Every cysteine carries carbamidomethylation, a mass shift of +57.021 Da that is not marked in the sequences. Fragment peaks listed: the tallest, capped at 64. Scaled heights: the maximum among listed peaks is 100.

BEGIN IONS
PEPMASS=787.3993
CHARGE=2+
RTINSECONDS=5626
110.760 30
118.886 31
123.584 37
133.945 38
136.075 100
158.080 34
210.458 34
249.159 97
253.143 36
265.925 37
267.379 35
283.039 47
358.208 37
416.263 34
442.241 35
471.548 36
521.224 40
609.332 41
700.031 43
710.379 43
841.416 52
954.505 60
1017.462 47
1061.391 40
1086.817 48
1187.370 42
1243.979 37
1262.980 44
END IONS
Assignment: YIEDVIMTPLDHK
Reliability: 0.90
Alternative assignments: none
Modified residues: none
Elemental formula: C71H112N16O22S
Monoisotopic mass: 1572.7858 Da
Backbone bonds with an ion: 5 of 12
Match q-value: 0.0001
From protein: 6-pyruvoyl tetrahydrobiopterin synthase (PTS, A0A671V752)
Residues: 82-94
Neutral mass: 1572.784 Da
Fragment ions: 136.075: Y immonium; 249.159: a2; 521.224: b4; 609.332: y5; 710.379: y6; 841.416: y7; 954.505: y8

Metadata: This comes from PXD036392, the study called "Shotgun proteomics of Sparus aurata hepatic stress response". The sample analysed here came from Sparus aurata. Sample conditions: material: liver; trial: overcrowding; time: 54 days. Peptides were generated by digestion with trypsin. The instrument was Q Exactive.